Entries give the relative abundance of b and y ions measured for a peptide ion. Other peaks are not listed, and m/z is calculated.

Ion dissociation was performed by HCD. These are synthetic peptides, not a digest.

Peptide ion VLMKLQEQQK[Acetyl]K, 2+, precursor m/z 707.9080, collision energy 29
[
147.113 → 16 = y1
213.160 → 51 = b2
317.218 → 28 = y2
344.200 → 8 = b3
445.277 → 10 = y3
472.295 → 11 = b4
536.311 → 49 = y8 2+
573.336 → 18 = y4
585.379 → 24 = b5
601.832 → 100 = y9 2+
634.855 → 4 = b10 2+
658.374 → 41 = y10 2+
702.378 → 28 = y5
713.438 → 11 = b6
830.437 → 51 = y6
842.480 → 13 = b7
943.521 → 93 = y7
970.539 → 7 = b8
1071.616 → 37 = y8
1098.598 → 9 = b9
1202.656 → 43 = y9
1268.703 → 8 = b10
1315.740 → 1 = y10
]

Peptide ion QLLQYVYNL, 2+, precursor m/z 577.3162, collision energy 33
[
132.102 → 100 = y1
242.150 → 72 = b2
246.145 → 84 = y2
355.234 → 70 = b3
483.293 → 35 = b4
646.356 → 63 = b5
745.424 → 40 = b6
]

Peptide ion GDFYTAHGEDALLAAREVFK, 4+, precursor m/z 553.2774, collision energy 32
[
147.113 → 33 = y1
173.056 → 32 = b2
197.128 → 1 = y3 2+
294.181 → 20 = y2
320.124 → 12 = b3
393.250 → 5 = y3
410.737 → 6 = y7 2+
467.279 → 16 = y8 2+
519.279 → 89 = y14 3+
522.292 → 1 = y4
523.821 → 7 = y9 2+
542.958 → 32 = y15 3+
559.340 → 11 = y10 2+
576.641 → 90 = y16 3+
616.854 → 8 = y11 2+
630.995 → 100 = y17 3+
678.393 → 4 = y5
680.018 → 40 = y18 3+
681.375 → 9 = y12 2+
709.886 → 71 = y13 2+
718.360 → 8 = y19 3+
749.430 → 13 = y6
778.415 → 45 = y14 2+
813.934 → 23 = y15 2+
820.468 → 34 = y7
864.457 → 23 = y16 2+
933.552 → 18 = y8
945.989 → 4 = y17 2+
1046.636 → 3 = y9
1232.700 → 1 = y11
1418.764 → 3 = y13
]

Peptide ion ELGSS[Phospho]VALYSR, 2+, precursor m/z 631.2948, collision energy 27
[
175.119 → 7 = y1
243.134 → 17 = b2
262.151 → 30 = y2
300.155 → 9 = b3
425.214 → 55 = y3
510.232 → 3 = y9 2+
538.298 → 51 = y4
566.774 → 6 = y10 2+
609.336 → 100 = y5
708.404 → 18 = y6
875.402 → 10 = y7
1019.456 → 38 = y9
]

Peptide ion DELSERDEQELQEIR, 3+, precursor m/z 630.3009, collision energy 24
[
175.119 → 5 = y1
245.077 → 52 = b2
273.156 → 2 = y4 2+
288.203 → 7 = y2
329.698 → 6 = y5 2+
358.161 → 10 = b3
417.246 → 9 = y3
445.193 → 2 = b4
487.707 → 2 = b8 2+
545.304 → 29 = y4
551.736 → 7 = b9 2+
616.257 → 12 = b10 2+
658.334 → 6 = y10 2+
658.388 → 18 = y5
722.855 → 12 = y11 2+
730.337 → 2 = b6
736.829 → 1 = b12 2+
766.371 → 88 = y12 2+
787.431 → 13 = y6
822.913 → 100 = y13 2+
845.364 → 2 = b7
915.489 → 3 = y7
974.406 → 5 = b8
1102.465 → 4 = b9
1231.507 → 10 = b10
1344.591 → 1 = b11
]